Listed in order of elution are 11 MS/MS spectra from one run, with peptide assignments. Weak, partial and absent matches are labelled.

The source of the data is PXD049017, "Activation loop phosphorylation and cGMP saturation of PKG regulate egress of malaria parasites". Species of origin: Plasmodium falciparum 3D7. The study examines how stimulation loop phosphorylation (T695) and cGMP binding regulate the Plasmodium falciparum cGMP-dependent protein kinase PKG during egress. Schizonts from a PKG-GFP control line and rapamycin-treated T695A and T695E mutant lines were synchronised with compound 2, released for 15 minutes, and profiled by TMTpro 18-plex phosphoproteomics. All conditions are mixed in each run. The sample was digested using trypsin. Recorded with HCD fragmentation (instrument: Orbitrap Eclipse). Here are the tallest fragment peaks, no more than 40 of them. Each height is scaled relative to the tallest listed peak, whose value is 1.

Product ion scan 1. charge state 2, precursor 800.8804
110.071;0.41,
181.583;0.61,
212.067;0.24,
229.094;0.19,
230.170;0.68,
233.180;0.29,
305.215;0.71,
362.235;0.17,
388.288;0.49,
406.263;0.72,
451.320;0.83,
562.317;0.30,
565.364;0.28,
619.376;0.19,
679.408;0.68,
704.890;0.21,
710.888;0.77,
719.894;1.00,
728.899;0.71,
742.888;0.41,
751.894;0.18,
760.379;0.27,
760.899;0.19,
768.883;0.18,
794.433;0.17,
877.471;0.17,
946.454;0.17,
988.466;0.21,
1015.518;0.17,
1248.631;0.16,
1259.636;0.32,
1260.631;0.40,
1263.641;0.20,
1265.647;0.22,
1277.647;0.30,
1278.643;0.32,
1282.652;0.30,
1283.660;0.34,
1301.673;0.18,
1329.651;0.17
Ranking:
1) [TMTpro]-TSS[Phospho]M[Oxidation]DNNK[TMTpro], 55%
2) [TMTpro]-TS[Phospho]SM[Oxidation]DNNK[TMTpro], 40%
The peaks do not settle the modification site.
Assigned peaks under the best match: tag ion at 305.215 | b1 at 406.263 | y1 at 451.320 | b3-H3PO4 at 562.317 | y2 at 565.364 | y3 at 679.408 | parent-H3PO4 2+ at 751.894 | parent-CH4SO 2+ at 768.883 | y4 at 794.433 | y5-CH4SO at 877.471

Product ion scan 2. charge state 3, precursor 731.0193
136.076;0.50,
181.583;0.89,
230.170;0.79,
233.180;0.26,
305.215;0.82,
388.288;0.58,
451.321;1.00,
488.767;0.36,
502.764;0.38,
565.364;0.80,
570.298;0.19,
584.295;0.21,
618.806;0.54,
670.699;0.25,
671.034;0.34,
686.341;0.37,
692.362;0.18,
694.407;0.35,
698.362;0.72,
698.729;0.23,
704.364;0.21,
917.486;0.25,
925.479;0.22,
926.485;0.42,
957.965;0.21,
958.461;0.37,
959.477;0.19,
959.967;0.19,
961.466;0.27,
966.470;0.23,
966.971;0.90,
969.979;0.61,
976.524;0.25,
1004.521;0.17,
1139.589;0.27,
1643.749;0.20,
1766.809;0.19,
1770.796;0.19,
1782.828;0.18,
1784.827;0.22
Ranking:
1) [TMTpro]-RNNNNSYS[Phospho]YENK[TMTpro], 99%
PTMs: a TMTpro tag on the N-terminus, phosphorylation on S8 and a TMTpro tag on K12
Chemical formula: C77[13C]14H142N23[15N]4O33P
Precursor mass error: +0.4 ppm
Assigned peaks: imm(Y) at 136.076 | tag ion at 305.215 | y1 at 451.321 | b6 2+ at 502.764 | y2 at 565.364 | b7 2+ at 584.295 | b8-H3PO4 2+ at 618.806 | y3 at 694.407 | parent-H3PO4 3+ at 698.362 | b5 at 917.486 | y5-H3PO4 at 926.485 | a6 at 976.524 | b6 at 1004.521

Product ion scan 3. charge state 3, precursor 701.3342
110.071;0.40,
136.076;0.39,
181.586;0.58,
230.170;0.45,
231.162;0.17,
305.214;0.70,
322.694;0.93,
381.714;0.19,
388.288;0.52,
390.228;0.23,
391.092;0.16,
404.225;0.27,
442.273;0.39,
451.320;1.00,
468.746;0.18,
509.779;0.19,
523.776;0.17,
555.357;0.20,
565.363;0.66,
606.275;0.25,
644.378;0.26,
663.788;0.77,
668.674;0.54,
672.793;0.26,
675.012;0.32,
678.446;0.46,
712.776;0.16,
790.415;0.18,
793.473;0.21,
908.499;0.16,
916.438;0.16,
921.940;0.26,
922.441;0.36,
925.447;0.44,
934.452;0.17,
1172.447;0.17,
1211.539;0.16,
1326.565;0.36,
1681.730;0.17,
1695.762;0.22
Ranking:
1) [TMTpro]-RNS[Phospho]YEC[Carbamidomethyl]DDLNK[TMTpro], 99%
PTMs: a TMTpro tag on the N-terminus, phosphorylation on S3, carbamidomethylation on C6 and a TMTpro tag on K11
Chemical formula: C72[13C]14H139N20[15N]4O32PS
Precursor mass error: +0.5 ppm
Assigned peaks: imm(Y) at 136.076 | b1 2+ at 231.162 | tag ion at 305.214 | b3-H3PO4 2+ at 322.694 | internal-C[Carbamidomethyl]DD at 391.092 | b4-H3PO4 2+ at 404.225 | y1 at 451.320 | b5-H3PO4 2+ at 468.746 | y2 at 565.363 | b7-H3PO4 2+ at 606.275 | b3-H3PO4 at 644.378 | b8-H3PO4 2+ at 663.788 | parent-H3PO4 3+ at 668.674 | y3 at 678.446 | b8 2+ at 712.776 | y4 at 793.473 | y5 at 908.499 | b7-H3PO4 at 1211.539 | b8-H3PO4 at 1326.565

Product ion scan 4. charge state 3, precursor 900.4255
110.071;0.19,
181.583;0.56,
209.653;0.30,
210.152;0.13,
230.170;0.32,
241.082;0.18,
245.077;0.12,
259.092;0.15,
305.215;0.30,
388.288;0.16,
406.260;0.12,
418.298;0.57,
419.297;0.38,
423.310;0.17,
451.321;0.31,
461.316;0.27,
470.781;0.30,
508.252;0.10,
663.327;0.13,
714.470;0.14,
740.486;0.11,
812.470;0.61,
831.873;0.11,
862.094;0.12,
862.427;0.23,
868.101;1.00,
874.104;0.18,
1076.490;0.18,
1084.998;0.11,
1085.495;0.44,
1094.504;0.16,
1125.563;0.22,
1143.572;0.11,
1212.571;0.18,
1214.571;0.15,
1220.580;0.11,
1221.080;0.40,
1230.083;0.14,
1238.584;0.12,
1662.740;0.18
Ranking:
1) [TMTpro]-RVHDSEDEEY[Phospho]DEFGRK[TMTpro], 65%
2) [TMTpro]-RVHDS[Phospho]EDEEYDEFGRK[TMTpro], 25%
The peaks do not settle the modification site.
Assigned peaks under the best match: imm(H) at 110.071 | tag ion at 305.215 | y4 2+ at 406.260 | y1 at 451.321 | b1 at 461.316 | y5 2+ at 470.781 | b4 at 812.470 | b7-H2O at 1125.563 | b7 at 1143.572

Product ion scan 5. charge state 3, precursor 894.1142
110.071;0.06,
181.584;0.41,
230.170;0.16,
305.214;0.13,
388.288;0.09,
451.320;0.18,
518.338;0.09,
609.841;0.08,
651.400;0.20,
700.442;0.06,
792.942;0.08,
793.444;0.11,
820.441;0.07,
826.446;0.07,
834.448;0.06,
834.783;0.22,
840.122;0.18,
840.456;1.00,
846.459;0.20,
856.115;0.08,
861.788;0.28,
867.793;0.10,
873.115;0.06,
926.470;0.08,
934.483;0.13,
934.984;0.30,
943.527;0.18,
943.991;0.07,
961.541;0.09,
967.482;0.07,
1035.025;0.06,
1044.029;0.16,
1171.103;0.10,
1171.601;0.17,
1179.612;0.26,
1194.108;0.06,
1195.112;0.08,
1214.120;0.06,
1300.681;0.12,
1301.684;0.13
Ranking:
1) [TMTpro]-GRLS[Phospho]QDEIDRM[Oxidation]VNDAEK[TMTpro], 90%
PTMs: a TMTpro tag on the N-terminus, phosphorylation on S4, oxidation on M11 and a TMTpro tag on K17
Chemical formula: C95[13C]14H185N28[15N]4O41PS
Precursor mass error: +0.9 ppm
Assigned peaks: tag ion at 305.214 | y1 at 451.320 | b2 at 518.338 | y3 at 651.400 | b4-H3PO4 at 700.442 | b5 at 926.470 | b6-H3PO4 at 943.527 | y6-H2O at 961.541 | b9-H3PO4 at 1300.681 | b9-H3PO4 13C at 1301.684

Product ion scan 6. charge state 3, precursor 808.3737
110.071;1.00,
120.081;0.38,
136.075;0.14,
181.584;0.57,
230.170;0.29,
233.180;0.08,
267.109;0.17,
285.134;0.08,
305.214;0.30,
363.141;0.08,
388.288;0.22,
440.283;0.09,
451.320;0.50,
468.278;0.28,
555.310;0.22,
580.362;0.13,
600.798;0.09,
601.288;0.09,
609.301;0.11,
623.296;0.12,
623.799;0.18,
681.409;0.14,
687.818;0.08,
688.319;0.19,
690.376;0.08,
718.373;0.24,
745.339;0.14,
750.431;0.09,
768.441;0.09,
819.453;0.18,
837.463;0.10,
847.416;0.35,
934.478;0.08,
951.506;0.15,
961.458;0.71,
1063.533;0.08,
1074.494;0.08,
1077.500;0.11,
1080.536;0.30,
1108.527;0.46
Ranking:
1) [TMTpro]-YSYENFHENS[Phospho]STEK[TMTpro], 80%
2) [TMTpro]-YSYENFHENSS[Phospho]TEK[TMTpro], 15%
The peaks do not settle the modification site.
Assigned peaks under the best match: imm(H) at 110.071 | imm(F) at 120.081 | imm(Y) at 136.075 | internal-HE at 267.109 | internal-FH at 285.134 | tag ion at 305.214 | a1 at 440.283 | y1 at 451.320 | b1 at 468.278 | b2 at 555.310 | y2 at 580.362 | y8-H3PO4 2+ at 609.301 | b7 2+ at 623.296 | y3 at 681.409 | b8 2+ at 687.818 | a3 at 690.376 | b3 at 718.373 | y4-H2O at 750.431 | y4 at 768.441 | y5-H3PO4 at 837.463 | b4 at 847.416 | y6-H3PO4 at 951.506 | b5 at 961.458 | a6 at 1080.536 | b6 at 1108.527

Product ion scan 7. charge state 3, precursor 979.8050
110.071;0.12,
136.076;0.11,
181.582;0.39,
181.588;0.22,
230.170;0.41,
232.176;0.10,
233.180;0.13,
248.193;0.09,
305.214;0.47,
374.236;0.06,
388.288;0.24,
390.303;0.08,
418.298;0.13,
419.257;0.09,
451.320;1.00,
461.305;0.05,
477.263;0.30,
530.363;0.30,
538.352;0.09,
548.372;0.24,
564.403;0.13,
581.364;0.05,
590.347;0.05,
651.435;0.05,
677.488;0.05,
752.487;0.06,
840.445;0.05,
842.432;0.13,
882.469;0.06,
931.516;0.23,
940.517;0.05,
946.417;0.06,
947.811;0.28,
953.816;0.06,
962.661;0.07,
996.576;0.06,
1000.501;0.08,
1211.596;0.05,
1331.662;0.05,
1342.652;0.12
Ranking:
1) [TMTpro]-GDIHDES[Phospho]FSRDDNDC[Carbamidomethyl]ILLK[TMTpro], 50%
2) [TMTpro]-GDIHDESFS[Phospho]RDDNDC[Carbamidomethyl]ILLK[TMTpro], 40%
The peaks do not settle the modification site.
Assigned peaks under the best match: imm(H) at 110.071 | tag ion at 305.214 | y1 at 451.320 | b2 at 477.263 | y2 at 564.403 | b3 at 590.347 | y3 at 677.488 | b5 at 842.432

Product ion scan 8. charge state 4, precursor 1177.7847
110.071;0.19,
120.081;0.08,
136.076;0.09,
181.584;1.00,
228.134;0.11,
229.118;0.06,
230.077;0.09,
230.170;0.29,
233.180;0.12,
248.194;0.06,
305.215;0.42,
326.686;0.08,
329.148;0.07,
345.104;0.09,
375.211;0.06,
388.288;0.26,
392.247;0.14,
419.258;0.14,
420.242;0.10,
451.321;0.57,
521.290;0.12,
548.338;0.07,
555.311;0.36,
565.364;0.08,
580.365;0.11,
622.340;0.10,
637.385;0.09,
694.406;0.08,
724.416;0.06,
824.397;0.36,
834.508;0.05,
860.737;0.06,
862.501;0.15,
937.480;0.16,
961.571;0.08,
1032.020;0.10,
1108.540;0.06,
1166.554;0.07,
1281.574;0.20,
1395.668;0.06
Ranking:
1) [TMTpro]-SETSDINDDLINVDM[Oxidation]HEFSNNEK[TMTpro]DES[Phospho]SDENEK[TMTpro], 35%
2) [TMTpro]-SETSDINDDLINVDM[Oxidation]HEFSNNEK[TMTpro]DESS[Phospho]DENEK[TMTpro], 35%
3) [TMTpro]-SETSDINDDLINVDM[Oxidation]HEFS[Phospho]NNEK[TMTpro]DESSDENEK[TMTpro], 20%
The peaks do not settle the modification site.
Assigned peaks under the best match: imm(H) at 110.071 | imm(F) at 120.081 | tag ion at 305.215 | internal-NVD at 329.148 | internal-NDD at 345.104 | b1 at 392.247 | y1 at 451.321 | b2 at 521.290 | y2 at 580.365 | b3 at 622.340 | y3 at 694.406 | b5 at 824.397 | b6 at 937.480 | b8 at 1166.554 | b9 at 1281.574

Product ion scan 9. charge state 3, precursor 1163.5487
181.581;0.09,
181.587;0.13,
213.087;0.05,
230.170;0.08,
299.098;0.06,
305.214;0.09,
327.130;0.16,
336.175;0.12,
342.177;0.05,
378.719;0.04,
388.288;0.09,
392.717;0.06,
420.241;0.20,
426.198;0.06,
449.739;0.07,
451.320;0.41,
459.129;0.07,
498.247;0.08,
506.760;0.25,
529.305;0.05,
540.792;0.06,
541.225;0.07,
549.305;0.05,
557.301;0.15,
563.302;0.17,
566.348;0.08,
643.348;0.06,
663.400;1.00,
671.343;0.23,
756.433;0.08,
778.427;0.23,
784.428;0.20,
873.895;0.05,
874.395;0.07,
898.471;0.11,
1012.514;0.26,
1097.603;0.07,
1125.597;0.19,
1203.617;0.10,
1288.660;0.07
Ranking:
1) [TMTpro]-DHNINNIYDS[Phospho]NC[Carbamidomethyl]LLTNPDNVDPDK[TMTpro], 95%
PTMs: a TMTpro tag on the N-terminus, phosphorylation on S10, carbamidomethylation on C12 and a TMTpro tag on K24
Chemical formula: C132[13C]14H229N36[15N]4O54PS
Precursor mass error: +0.9 ppm
Assigned peaks: internal-PD at 213.087 | tag ion at 305.214 | internal-NPD at 327.130 | b3 2+ at 336.175 | internal-NIN at 342.177 | b4 2+ at 392.717 | b1 at 420.241 | internal-PDNV at 426.198 | b5 2+ at 449.739 | y1 at 451.320 | b6-NH3 2+ at 498.247 | b6 2+ at 506.760 | a2 at 529.305 | internal-PDNVD at 541.225 | b2 at 557.301 | b7 2+ at 563.302 | y2 at 566.348 | a3 at 643.348 | y3 at 663.400 | b3 at 671.343 | a4 at 756.433 | y4 at 778.427 | b4 at 784.428 | b12-H3PO4 2+ at 873.895 | b12-H3PO4 2+ 13C at 874.395 | b5 at 898.471 | b6 at 1012.514 | a7 at 1097.603 | b7 at 1125.597 | y8 at 1203.617 | b8 at 1288.660

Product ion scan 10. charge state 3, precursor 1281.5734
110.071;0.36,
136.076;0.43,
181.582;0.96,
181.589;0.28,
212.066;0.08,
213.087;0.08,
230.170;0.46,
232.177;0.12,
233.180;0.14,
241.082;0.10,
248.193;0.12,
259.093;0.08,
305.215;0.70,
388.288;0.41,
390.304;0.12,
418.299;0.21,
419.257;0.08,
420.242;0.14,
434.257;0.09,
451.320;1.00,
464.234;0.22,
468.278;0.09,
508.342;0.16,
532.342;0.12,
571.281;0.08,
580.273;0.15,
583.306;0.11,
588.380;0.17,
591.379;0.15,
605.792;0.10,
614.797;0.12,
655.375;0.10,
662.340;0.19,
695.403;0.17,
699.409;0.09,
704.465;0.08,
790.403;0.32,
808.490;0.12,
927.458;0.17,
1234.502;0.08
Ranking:
1) [TMTpro]-NNEQHVDS[Phospho]LYDDNYTYESIENM[Oxidation]IM[Oxidation]GK[TMTpro], 20%
2) [TMTpro]-NNEQHVDSLYDDNYTY[Phospho]ESIENM[Oxidation]IM[Oxidation]GK[TMTpro], 20%
3) [TMTpro]-NNEQHVDSLY[Phospho]DDNYTYESIENM[Oxidation]IM[Oxidation]GK[TMTpro], 15%
4) [TMTpro]-NNEQHVDSLYDDNYTYES[Phospho]IENM[Oxidation]IM[Oxidation]GK[TMTpro], 15%
The peaks do not settle the modification site.
Assigned peaks under the best match: imm(H) at 110.071 | imm(Y) at 136.076 | tag ion at 305.215 | b1 at 419.257 | y1 at 451.320 | b5 2+ at 464.234 | y2 at 508.342 | b7 2+ at 571.281 | y3-CH4SO at 591.379 | b8-H3PO4 2+ at 605.792 | y3 at 655.375 | b3 at 662.340 | y4-CH4SO at 704.465 | b4 at 790.403 | b5 at 927.458 | b17-NH3 2+ at 1234.502

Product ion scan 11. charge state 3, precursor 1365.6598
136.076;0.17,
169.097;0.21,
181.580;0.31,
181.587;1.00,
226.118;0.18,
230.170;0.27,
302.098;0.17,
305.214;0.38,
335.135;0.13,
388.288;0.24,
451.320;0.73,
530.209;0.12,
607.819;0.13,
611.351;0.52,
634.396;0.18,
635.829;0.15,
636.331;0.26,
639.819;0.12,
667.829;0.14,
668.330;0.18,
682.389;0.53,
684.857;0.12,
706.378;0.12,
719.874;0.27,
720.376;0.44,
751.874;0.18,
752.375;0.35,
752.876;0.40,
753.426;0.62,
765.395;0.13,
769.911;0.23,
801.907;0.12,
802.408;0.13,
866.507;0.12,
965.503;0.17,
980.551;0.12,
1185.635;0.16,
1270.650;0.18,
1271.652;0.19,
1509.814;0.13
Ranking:
1) [TMTpro]-ETTEIQGEIM[Oxidation]GETK[TMTpro]SS[Phospho]IEADFEPQEC[Carbamidomethyl]K[TMTpro], 20%
2) [TMTpro]-ETTEIQGEIM[Oxidation]GETK[TMTpro]S[Phospho]SIEADFEPQEC[Carbamidomethyl]K[TMTpro], 20%
3) [TMTpro]-ETTEIQGEIM[Oxidation]GET[Phospho]K[TMTpro]SSIEADFEPQEC[Carbamidomethyl]K[TMTpro], 10%
4) [TMTpro]-ETT[Phospho]EIQGEIM[Oxidation]GETK[TMTpro]SSIEADFEPQEC[Carbamidomethyl]K[TMTpro], 5%
The peaks do not settle the modification site.
Assigned peaks under the best match: tag ion at 305.214 | y1 at 451.320 | y2 at 611.351 | b4 at 765.395 | y5 at 965.503